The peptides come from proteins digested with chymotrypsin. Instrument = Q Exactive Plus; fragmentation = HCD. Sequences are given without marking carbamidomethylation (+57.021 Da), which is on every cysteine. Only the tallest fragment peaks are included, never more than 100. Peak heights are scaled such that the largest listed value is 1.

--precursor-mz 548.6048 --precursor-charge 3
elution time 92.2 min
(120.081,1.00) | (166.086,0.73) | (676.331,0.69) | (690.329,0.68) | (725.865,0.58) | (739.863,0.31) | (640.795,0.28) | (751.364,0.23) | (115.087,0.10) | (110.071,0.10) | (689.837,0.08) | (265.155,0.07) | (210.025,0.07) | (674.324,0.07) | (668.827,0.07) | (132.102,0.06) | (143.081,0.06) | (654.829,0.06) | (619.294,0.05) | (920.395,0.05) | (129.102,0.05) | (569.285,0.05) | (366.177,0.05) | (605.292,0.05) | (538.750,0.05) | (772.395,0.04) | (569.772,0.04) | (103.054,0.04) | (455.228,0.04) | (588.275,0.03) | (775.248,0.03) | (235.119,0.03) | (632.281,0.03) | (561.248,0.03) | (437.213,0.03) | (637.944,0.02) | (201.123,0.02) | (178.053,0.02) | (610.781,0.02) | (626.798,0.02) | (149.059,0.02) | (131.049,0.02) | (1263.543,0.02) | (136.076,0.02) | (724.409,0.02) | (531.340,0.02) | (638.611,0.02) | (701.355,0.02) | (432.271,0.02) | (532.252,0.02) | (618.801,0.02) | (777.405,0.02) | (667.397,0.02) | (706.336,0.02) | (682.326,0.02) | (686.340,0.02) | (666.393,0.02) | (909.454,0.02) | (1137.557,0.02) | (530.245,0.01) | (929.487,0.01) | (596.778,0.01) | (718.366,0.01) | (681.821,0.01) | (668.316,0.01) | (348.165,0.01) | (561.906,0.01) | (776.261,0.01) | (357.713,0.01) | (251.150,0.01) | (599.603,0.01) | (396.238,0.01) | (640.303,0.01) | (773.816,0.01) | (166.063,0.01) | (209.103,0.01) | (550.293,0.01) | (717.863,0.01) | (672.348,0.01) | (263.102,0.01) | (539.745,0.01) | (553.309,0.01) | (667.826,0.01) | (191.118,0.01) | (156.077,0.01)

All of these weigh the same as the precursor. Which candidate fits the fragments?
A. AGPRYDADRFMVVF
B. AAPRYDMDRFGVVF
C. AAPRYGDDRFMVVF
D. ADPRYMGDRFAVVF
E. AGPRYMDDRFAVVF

Option B: AAPRYDMDRFGVVF. Looking at matched b and y ions, we get 6 for A, 12 for B, 9 for C, 5 for D and 6 for E.

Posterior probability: 99%
What each peak is: 166.086 [y1 +F], 265.155 [y2 +V], 724.409 [y6], 751.364 [y12^2], 143.081 [b2 +AA], 396.238 [b4 +PR], 674.324 [b6 +YD], 920.395 [b8 +MD], 538.750 [b9^2 +R], 640.795 [b11^2 +FG], 690.329 [b12^2 +V], 739.863 [b13^2 +V], 632.281 [b11-NH3^2], 681.821 [b12-NH3^2], 115.087 [a2], 532.252 [internal PRYD], 120.081 [immonium F], 136.076 [immonium Y], 682.326 [b12-NH3^2 M+1]